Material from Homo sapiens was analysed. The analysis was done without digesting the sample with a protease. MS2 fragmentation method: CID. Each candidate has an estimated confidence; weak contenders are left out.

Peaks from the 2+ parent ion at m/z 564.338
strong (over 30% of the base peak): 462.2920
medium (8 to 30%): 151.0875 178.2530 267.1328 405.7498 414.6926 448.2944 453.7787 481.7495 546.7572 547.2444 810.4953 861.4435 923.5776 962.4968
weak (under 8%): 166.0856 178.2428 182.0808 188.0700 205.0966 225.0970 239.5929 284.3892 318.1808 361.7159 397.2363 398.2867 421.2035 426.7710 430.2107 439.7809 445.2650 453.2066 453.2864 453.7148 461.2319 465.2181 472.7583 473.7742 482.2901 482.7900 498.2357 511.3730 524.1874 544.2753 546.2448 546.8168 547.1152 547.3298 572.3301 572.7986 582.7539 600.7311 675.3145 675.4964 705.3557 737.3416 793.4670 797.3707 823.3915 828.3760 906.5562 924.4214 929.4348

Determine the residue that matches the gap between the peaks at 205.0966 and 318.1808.
The gap amounts to 113.0842; the matching residue is leucine or isoleucine (L/I) at residue mass 113.0841.

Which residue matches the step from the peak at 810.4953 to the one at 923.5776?
That is a gap of 113.0823, so it matches leucine or isoleucine (L/I) (residue mass 113.0841).

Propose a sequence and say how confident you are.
{"KIRLNNAIW": "99%"}

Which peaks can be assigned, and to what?
y1 = 205.10 | y2 = 318.18 | b6-NH3(2+) = 361.72 | b7-NH3(2+) = 397.24 | b3 = 398.29 | b7(2+) = 405.75 | b8-H2O(2+) = 453.29 | b8-NH3(2+) = 453.78 | b8(2+) = 462.29 | b4 = 511.37 | b7-NH3 = 793.47 | b7 = 810.50 | b8-NH3 = 906.56 | b8 = 923.58